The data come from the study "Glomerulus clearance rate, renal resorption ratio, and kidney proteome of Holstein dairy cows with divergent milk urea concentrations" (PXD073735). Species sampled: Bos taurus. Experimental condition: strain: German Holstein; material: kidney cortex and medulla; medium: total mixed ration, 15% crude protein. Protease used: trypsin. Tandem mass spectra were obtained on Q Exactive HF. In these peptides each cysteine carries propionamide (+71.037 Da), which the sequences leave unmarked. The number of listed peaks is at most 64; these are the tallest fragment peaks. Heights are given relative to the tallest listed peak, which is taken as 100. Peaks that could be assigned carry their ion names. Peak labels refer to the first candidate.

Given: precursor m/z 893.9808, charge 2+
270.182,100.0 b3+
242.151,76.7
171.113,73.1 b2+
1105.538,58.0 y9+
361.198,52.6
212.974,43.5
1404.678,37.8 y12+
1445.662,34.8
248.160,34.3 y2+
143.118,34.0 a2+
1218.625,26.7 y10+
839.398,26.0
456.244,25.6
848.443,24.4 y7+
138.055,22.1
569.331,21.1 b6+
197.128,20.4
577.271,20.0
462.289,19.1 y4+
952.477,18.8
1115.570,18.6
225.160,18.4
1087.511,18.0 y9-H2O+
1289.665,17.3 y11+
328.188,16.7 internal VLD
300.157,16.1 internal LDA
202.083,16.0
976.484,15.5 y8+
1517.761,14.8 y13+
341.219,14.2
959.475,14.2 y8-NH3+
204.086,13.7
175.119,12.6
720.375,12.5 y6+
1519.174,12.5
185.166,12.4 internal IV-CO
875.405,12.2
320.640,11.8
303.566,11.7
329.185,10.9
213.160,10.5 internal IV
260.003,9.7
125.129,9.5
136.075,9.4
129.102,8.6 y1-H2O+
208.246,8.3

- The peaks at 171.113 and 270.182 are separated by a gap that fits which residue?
  A difference of 99.069 is observed; it matches valine (V), residue mass 99.068.

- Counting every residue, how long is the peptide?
  It has 16 residues.

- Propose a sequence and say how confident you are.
  #1 GIVLDALEQQEETITK (firm)